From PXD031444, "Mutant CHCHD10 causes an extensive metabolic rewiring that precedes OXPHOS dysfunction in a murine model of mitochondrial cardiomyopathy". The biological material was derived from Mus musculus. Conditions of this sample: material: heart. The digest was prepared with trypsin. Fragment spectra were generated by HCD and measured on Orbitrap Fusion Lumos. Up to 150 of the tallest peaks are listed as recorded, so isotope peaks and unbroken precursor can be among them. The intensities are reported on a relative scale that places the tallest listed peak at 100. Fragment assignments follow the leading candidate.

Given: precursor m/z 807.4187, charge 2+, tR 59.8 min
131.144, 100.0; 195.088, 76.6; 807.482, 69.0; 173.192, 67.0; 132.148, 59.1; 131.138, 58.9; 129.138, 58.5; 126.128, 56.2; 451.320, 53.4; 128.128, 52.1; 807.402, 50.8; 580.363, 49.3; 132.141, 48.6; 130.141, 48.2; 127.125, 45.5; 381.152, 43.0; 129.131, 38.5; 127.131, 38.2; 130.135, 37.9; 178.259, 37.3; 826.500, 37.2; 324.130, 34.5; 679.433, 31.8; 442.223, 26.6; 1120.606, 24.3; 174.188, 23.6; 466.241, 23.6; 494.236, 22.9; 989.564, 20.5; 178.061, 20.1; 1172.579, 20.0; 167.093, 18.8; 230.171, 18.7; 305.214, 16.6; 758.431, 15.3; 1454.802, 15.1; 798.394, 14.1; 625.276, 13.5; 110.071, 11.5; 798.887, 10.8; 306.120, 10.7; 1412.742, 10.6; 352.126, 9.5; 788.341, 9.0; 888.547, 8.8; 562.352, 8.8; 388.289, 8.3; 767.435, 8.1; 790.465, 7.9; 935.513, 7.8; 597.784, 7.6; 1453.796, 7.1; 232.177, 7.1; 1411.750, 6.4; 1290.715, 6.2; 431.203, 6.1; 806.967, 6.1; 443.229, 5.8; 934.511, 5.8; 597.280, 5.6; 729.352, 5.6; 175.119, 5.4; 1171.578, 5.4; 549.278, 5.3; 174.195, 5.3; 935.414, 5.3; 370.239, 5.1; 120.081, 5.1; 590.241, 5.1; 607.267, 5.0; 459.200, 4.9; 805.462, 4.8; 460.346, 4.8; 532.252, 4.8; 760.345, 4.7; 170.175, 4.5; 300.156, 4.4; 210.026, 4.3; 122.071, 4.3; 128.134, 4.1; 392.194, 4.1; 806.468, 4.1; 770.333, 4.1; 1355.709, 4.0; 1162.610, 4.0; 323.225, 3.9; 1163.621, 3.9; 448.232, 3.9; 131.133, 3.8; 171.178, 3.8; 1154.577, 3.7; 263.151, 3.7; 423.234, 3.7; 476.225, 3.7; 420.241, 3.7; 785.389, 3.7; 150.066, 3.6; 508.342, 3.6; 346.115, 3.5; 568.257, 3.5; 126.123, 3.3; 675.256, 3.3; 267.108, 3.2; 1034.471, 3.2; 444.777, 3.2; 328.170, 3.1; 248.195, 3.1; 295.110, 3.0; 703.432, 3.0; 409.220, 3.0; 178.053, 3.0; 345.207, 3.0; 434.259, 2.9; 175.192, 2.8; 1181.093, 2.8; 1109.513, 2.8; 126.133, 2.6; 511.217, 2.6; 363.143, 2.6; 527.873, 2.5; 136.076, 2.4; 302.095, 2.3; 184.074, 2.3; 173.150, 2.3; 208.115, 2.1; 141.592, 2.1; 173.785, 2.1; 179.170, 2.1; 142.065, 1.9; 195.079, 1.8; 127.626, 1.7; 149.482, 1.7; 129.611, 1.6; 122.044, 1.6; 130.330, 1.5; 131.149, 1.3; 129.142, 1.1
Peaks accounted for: 110.071 = imm H, 120.081 = imm F, 126.123 = reporter, 126.128 = reporter, 126.133 = reporter, 127.125 = reporter, 127.131 = reporter, 128.128 = reporter, 128.134 = reporter, 129.131 = reporter, 129.138 = reporter, 129.142 = reporter, 130.135 = reporter, 130.141 = reporter, 131.133 = reporter, 131.138 = reporter, 131.144 = reporter, 131.149 = reporter, 132.141 = reporter, 132.148 = reporter, 136.076 = imm Y, 167.093 = a2, 195.088 = b2, 267.108 = int. HE, 295.110 = int. MY, 300.156 = int. EGI, 305.214 = whole tag, 306.120 = b3-H2O, 324.130 = b3, 363.143 = b4-H2O, 381.152 = b4, 451.320 = y1, 459.200 = b8-H2O++, 466.241 = a5, 476.225 = b5-H2O, 494.236 = b5, 562.352 = y2-H2O, 580.363 = y2, 597.280 = a6, 607.267 = b6-H2O, 625.276 = b6, 679.433 = y3, 760.345 = a7, 770.333 = b7-H2O, 788.341 = b7, 826.500 = y4, 935.414 = b8, 989.564 = y5, 1034.471 = b9, 1120.606 = y6, 1290.715 = y8
Peptide matches:
  GHEGIMYFVEK[TMTpro] - high
Share of listed intensity explained: 64% | Backbone bonds with an ion: 9 of 10 | Source protein: Myomesin-1 (Myom1, Q62234) | Order not shown by the fragments: G1-H2